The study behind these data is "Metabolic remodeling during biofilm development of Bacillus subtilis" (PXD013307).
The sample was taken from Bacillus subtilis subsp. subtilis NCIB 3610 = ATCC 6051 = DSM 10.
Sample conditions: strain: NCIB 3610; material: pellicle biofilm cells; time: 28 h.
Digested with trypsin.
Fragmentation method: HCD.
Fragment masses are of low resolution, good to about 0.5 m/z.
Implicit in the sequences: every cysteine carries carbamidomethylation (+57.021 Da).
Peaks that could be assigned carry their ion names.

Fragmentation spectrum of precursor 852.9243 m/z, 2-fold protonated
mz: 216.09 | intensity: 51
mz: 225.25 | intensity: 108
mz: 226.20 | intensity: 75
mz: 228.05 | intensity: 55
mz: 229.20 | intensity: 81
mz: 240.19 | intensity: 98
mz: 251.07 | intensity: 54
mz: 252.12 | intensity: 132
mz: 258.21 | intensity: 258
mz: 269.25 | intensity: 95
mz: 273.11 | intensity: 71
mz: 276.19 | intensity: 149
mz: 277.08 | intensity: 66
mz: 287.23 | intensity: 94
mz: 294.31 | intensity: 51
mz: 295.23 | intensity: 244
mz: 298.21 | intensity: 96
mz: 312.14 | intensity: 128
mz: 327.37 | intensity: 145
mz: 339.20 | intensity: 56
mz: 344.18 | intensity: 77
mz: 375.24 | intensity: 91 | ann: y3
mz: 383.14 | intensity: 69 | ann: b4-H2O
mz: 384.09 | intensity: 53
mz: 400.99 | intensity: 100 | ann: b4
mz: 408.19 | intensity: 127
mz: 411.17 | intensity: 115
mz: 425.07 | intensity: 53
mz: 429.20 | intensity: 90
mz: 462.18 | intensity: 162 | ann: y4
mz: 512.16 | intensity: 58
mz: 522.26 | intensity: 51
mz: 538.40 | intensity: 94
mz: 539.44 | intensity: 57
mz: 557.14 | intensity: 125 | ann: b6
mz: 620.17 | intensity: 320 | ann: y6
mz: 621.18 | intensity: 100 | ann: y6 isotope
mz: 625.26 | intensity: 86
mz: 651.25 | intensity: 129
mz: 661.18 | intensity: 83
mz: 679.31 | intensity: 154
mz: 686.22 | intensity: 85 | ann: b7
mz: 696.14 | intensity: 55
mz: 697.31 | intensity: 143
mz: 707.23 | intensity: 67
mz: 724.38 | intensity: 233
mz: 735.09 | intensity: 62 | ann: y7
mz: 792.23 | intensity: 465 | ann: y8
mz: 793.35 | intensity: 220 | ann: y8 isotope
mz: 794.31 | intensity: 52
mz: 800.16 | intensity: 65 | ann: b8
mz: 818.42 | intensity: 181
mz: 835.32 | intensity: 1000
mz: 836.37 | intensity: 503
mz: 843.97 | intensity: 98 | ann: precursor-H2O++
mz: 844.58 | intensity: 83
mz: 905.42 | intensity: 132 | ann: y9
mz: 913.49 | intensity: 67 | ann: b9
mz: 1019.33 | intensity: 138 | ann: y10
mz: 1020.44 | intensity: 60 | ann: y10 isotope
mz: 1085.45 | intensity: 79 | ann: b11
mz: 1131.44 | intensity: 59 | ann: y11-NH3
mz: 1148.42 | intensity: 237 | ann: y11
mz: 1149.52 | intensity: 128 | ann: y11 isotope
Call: GKTNGVENIGDGTSVEK
Estimated confidence: 99%
Modified residues: none
Formula: C69H117N21O29
Calculated mass: 1703.8326 Da
Mass error: +0.8 ppm
Explained intensity: 34%
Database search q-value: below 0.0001
Protein: Iron(3+)-hydroxamate-binding protein FhuD (fhuD, P37580)
Protein positions: 94-110
Protein's organism: Bacillus subtilis
Precursor neutral mass: 1703.834 Da